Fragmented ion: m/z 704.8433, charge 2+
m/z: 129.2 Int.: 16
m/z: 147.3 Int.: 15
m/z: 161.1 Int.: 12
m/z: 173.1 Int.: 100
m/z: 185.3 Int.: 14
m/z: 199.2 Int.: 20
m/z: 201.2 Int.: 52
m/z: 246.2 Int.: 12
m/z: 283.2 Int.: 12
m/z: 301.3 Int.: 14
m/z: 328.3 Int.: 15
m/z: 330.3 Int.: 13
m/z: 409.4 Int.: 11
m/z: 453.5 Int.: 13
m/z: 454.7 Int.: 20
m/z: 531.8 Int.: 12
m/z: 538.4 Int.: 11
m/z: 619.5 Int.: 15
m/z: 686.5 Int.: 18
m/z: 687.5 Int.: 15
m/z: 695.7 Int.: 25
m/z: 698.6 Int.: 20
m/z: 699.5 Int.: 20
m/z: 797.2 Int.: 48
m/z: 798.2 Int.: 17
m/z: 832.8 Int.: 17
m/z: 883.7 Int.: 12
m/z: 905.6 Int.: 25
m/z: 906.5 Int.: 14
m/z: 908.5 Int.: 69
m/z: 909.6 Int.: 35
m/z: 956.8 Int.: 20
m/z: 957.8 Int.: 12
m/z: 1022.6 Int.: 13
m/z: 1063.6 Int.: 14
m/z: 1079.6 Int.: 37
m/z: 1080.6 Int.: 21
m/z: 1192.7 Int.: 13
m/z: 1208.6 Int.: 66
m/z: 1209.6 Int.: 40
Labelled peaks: y1 +K = 147.3; y2 +V = 246.2; y3 +Y = 409.4; y4 +E = 538.4; y7 +PC(cam)L = 908.5; y8 +N = 1022.6; y9 +G = 1079.6; y10 +E = 1208.6; b2 +TV = 201.2; b3 +E = 330.3; y1-H2O = 129.2; a2 = 173.1; y7 M+1 = 909.6; y9 M+1 = 1080.6; y10 M+1 = 1209.6
Proposed peptide: TVEGNPC(cam)LEYVK [99%]
Mods: carbamidomethylation on C7
Calculated mass: 1407.6704 Da
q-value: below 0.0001
Neutral mass: 1407.672 Da
Residues the ladder does not order: T1-V2, P6-L8

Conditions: Source species: Arabidopsis thaliana. Experimental condition: material: seedlings; time: 10 days old. Peptides were generated by digestion with trypsin. Spectra were acquired on Orbitrap Fusion. Fragments were measured at unit resolution, so match them within 0.5 m/z.